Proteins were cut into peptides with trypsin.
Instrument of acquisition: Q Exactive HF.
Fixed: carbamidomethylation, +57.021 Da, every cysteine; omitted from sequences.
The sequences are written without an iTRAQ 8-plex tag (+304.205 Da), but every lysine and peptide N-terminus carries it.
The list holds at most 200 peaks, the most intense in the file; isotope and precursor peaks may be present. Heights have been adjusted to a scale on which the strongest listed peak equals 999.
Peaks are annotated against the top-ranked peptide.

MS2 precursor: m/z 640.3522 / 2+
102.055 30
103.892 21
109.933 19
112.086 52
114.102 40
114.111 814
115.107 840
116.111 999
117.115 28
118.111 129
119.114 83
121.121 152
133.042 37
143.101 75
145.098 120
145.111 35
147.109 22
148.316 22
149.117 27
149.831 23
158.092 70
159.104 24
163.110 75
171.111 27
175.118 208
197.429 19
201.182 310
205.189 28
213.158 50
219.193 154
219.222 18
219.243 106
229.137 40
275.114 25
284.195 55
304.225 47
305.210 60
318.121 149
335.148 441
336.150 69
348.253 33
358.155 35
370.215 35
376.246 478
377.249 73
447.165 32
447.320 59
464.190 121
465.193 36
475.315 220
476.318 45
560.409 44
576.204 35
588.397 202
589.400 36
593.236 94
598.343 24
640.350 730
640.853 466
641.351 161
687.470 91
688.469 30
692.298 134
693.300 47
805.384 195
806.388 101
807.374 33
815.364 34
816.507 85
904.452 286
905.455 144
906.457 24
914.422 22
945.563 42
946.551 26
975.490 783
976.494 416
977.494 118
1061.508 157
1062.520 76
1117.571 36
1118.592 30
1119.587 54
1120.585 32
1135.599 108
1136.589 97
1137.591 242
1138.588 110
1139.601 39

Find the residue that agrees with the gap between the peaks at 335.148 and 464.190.
Gap of 129.042 observed, consistent with residue mass 129.043 for glutamate (E).

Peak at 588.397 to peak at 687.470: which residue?
The interval measures 99.073 and matches valine (V), residue mass 99.068.

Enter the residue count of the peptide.
It contains 8 residues.

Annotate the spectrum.
- y1, 175.12
- y2, 335.15
- y3, 464.19
- y4, 593.24
- y5, 692.30
- y6, 805.38
- y7, 904.45
- b1, 376.25
- b2, 475.32
- b3, 588.40
- b4, 687.47
- b5, 816.51
- b6, 945.56
- y1-NH3, 158.09
- y2-NH3, 318.12
- y3-NH3, 447.17
- y4-NH3, 576.20
- a1, 348.25
- a2, 447.32
- a3, 560.41
- precursor 2+, 640.35
- internal-VL, 213.16
- immonium E, 102.06
- immonium R-NH3, 112.09
- immonium C(cam), 133.04
- tag ion, 305.21
- reporter ion, 114.10
- reporter ion, 114.11
- reporter ion, 115.11
- reporter ion, 116.11
- reporter ion, 117.12
- reporter ion, 118.11
- reporter ion, 119.11
- reporter ion, 121.12
- y2 iso1, 336.15
- b1 iso1, 377.25
- y3 iso1, 465.19
- b2 iso1, 476.32
- b3 iso1, 589.40
- precursor 2+ iso1, 640.85
- precursor 2+ iso2, 641.35
- b4 iso1, 688.47
- y5 iso1, 693.30
- y6 iso1, 806.39
- y7 iso1, 905.46
- y7 iso2, 906.46

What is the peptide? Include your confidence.
AVLVEECR (0.99)